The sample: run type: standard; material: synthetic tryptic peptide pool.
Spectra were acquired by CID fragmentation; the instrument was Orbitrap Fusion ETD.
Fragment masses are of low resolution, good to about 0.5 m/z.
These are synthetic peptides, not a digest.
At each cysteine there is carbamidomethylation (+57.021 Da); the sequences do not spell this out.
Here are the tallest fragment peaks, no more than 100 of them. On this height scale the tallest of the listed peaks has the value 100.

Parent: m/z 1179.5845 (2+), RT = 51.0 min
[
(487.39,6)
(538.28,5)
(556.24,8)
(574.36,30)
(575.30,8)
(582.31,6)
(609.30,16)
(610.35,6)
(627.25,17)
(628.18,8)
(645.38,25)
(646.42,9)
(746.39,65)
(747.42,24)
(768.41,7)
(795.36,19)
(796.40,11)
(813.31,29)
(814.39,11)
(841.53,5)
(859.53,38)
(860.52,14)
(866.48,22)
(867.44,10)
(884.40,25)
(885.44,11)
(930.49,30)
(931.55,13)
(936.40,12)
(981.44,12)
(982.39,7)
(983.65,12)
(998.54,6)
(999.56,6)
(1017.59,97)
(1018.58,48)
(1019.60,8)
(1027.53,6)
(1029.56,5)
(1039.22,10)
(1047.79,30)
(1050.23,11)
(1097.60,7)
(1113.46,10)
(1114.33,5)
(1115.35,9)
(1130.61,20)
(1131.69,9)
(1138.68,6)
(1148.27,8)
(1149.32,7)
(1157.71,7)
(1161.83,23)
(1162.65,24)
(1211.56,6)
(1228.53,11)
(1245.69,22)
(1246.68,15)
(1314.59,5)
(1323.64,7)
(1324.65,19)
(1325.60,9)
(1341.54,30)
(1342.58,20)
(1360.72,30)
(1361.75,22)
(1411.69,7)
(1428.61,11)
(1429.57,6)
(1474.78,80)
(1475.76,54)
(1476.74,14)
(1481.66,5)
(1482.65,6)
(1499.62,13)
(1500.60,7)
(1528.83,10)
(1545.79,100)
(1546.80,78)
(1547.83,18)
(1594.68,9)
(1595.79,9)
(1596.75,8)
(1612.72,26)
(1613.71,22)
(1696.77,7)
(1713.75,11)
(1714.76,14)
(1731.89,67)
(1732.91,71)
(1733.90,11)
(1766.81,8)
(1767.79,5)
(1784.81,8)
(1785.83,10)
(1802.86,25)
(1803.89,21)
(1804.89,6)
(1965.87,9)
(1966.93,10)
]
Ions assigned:
487.39,y4
574.36,y5
645.38,y6
746.39,y7
859.53,y8
930.49,y9
1017.59,y10
1130.61,y11
1245.69,y12
1360.72,y13
1474.78,y14
1545.79,y15
1731.89,y16
1802.86,y17
1965.87,y18
983.65,y18 2+
1047.79,y19 2+
556.24,b4
627.25,b5
813.31,b6
884.40,b7
998.54,b8
1113.46,b9
1228.53,b10
1341.54,b11
1428.61,b12
1499.62,b13
1612.72,b14
1713.75,b15
1784.81,b16
841.53,y8-H2O
538.28,b4-H2O
609.30,b5-H2O
795.36,b6-H2O
981.44,b8-NH3
1211.56,b10-NH3
1323.64,b11-H2O
1411.69,b12-NH3
1481.66,b13-H2O
1482.65,b13-NH3
1594.68,b14-H2O
1696.77,b15-NH3
1766.81,b16-H2O
866.48,y16 2+ or b7-H2O
575.30,y5 iso1
628.18,b5 iso1
646.42,y6 iso1
747.42,y7 iso1
814.39,b6 iso1
860.52,y8 iso1
885.44,b7 iso1
931.55,y9 iso1
982.39,b8-NH3 iso1
1018.58,y10 iso1
1114.33,b9 iso1
1131.69,y11 iso1
1246.68,y12 iso1
1342.58,b11 iso1
1361.75,y13 iso1
1429.57,b12 iso1
1475.76,y14 iso1
1500.60,b13 iso1
1546.80,y15 iso1
1595.79,b14-H2O iso1
1613.71,b14 iso1
1732.91,y16 iso1
1803.89,y17 iso1
1966.93,y18 iso1
Top candidate: TYQYAWANDDISALTASNLLK (high, 99%)
Elemental formula: C106H160N26O35
Precursor mass error: +0.2 ppm
Matched intensity: 83%
Precursor neutral mass: 2357.154 Da